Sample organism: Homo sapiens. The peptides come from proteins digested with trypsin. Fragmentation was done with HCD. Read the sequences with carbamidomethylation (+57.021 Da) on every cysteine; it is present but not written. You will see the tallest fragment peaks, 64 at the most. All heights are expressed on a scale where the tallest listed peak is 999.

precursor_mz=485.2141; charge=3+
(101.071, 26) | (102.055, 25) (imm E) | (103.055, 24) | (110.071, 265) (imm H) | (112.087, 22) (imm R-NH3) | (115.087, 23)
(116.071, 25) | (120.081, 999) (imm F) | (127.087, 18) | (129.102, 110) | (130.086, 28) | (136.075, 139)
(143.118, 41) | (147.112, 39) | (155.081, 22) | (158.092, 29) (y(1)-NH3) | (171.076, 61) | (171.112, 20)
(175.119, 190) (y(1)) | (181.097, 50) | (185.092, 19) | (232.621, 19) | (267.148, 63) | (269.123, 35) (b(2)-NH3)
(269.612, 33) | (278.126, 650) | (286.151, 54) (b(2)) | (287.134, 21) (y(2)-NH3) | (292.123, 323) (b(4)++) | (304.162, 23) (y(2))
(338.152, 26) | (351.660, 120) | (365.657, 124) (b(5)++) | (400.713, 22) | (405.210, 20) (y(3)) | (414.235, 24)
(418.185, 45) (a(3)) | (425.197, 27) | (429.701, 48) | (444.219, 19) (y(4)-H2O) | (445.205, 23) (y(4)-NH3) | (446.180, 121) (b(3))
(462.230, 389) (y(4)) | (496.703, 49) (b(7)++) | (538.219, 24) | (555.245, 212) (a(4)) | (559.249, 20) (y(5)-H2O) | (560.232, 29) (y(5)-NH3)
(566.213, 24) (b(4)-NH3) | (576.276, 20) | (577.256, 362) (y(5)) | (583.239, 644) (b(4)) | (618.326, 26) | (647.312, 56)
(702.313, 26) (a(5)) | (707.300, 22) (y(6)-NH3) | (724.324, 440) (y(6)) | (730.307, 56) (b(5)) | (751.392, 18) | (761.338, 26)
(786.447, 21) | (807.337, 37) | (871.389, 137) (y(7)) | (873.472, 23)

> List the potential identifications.
RECHFFN[+0.9840]GTER
Conf.: 0.99
Could also be: none found